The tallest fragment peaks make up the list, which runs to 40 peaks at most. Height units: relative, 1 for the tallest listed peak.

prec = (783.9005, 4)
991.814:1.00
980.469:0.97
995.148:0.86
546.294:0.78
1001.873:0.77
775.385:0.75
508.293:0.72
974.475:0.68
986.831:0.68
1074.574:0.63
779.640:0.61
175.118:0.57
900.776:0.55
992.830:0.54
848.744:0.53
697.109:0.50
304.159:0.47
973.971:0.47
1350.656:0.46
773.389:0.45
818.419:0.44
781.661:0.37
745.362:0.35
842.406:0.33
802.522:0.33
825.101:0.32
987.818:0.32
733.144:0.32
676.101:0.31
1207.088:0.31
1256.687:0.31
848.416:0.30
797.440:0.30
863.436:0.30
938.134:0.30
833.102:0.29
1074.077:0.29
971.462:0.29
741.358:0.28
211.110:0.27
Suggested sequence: [TMTpro]-ERPVDREPVDREPVVC[Carbamidomethyl]HPDLEER
Match probability: 90%
Calculated monoisotopic mass: 3131.5743 Da
Error: -0.4 ppm
Bonds covered: 6 of 22
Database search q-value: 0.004
Protein: Tether containing UBX domain for GLUT4 (ASPSCR1, Q9BZE9)
Species: Homo sapiens
Order taken from the database: E1-R2, P3-E7, P8-E12, P13-D19, L20-E21
Peak annotations: y1 175.118, y2 304.159, y4 546.294, y11 1350.656, y16^2 973.971, y21^3 848.416, b22^3 986.831, p-17^4 779.640, y21^3 M+1 848.744, y16^2 M+1 974.475

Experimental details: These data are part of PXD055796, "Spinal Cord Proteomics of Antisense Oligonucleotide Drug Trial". Material from Homo sapiens was analysed. Digested with trypsin. These are HCD spectra acquired on Orbitrap Astral.